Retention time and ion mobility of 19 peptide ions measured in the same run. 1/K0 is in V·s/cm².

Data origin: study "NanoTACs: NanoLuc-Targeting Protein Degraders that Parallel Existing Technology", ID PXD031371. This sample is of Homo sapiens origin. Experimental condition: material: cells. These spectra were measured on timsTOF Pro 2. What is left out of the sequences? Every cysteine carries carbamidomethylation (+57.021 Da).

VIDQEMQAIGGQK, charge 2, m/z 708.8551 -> 1/K0 0.944, RT 57.1 min
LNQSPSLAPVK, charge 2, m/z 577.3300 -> 1/K0 0.869, RT 47.4 min
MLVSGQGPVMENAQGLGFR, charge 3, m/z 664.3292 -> 1/K0 0.854, RT 89.2 min
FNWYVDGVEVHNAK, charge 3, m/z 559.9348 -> 1/K0 0.824, RT 75.6 min
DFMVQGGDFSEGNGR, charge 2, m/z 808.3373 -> 1/K0 0.994, RT 72.5 min
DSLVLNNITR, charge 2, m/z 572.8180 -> 1/K0 0.871, RT 68.2 min
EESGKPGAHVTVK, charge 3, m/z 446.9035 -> 1/K0 0.785, RT 11.3 min
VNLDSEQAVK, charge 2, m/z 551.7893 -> 1/K0 0.848, RT 42.6 min
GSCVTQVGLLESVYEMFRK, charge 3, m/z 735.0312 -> 1/K0 0.954, RT 109.2 min
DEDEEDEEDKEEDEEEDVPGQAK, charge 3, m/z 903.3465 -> 1/K0 0.923, RT 50.9 min
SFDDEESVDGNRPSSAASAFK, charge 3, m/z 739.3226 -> 1/K0 0.886, RT 61.2 min
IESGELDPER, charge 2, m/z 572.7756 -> 1/K0 0.841, RT 45.3 min
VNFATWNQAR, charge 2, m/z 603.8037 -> 1/K0 0.892, RT 63.3 min
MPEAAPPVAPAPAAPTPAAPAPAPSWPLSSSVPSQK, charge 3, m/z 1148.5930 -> 1/K0 1.113, RT 95.2 min
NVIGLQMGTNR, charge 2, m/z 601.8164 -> 1/K0 0.896, RT 61.0 min
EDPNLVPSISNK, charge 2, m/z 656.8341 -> 1/K0 0.910, RT 62.6 min
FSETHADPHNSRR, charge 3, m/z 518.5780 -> 1/K0 0.770, RT 11.1 min
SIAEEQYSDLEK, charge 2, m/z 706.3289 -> 1/K0 0.984, RT 56.4 min
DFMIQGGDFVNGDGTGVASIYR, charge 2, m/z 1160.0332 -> 1/K0 1.222, RT 100.3 min